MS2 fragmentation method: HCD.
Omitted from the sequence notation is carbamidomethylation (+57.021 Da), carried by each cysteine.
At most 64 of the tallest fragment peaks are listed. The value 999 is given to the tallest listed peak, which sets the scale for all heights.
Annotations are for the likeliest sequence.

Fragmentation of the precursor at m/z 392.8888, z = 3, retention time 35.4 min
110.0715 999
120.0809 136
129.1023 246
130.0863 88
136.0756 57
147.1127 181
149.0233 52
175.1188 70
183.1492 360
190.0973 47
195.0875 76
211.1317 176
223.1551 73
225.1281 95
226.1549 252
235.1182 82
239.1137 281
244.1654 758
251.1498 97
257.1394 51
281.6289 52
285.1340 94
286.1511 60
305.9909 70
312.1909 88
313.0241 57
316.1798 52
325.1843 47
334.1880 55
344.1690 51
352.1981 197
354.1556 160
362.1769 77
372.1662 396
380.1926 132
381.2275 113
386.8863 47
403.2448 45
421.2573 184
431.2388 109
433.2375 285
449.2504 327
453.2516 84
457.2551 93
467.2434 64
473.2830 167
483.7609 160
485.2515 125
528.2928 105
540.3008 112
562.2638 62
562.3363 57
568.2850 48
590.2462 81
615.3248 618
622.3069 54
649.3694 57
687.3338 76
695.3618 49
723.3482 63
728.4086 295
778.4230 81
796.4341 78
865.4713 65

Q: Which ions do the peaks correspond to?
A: 147.1127: y1 +K | 244.1654: y2 +P | 381.2275: y3 +H | 528.2928: y4 +F | 615.3248: y5 +S | 728.4086: y6 +I | 865.4713: y7 +H | 433.2375: y7^2 | 483.7609: y8^2 +T | 540.3008: y9^2 +I | 312.1909: b3 +PIT | 449.2504: b4 +H | 225.1281: b4^2 | 562.3363: b5 +I | 649.3694: b6 +S | 325.1843: b6^2 | 796.4341: b7 +F | 129.1023: y1-H2O | 130.0863: y1-NH3 | 226.1549: y2-H2O | 431.2388: b4-H2O | 316.1798: b6-H2O^2 | 778.4230: b7-H2O | 183.1492: a2 | 421.2573: a4 | 386.8863: precursor-H2O^3 | 223.1551: int. HI-CO | 235.1182: int. HP | 239.1137: int. TH | 251.1498: int. HI | 257.1394: int. FH-CO | 285.1340: int. FH | 334.1880: int. ITH-H2O | 352.1981: int. ITH | 354.1556: int. SFH-H2O | 372.1662: int. SFH | 485.2515: int. HISF | 110.0715: immonium H | 120.0809: immonium F

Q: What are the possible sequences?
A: PITHISFHPK - very high

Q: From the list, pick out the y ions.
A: y1, y2, y3, y4, y5, y6, y7, y8 and y9.

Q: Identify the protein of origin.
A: U3 small nucleolar RNA-associated protein 4 homolog (UTP4, Q969X6), residues 582 to 591.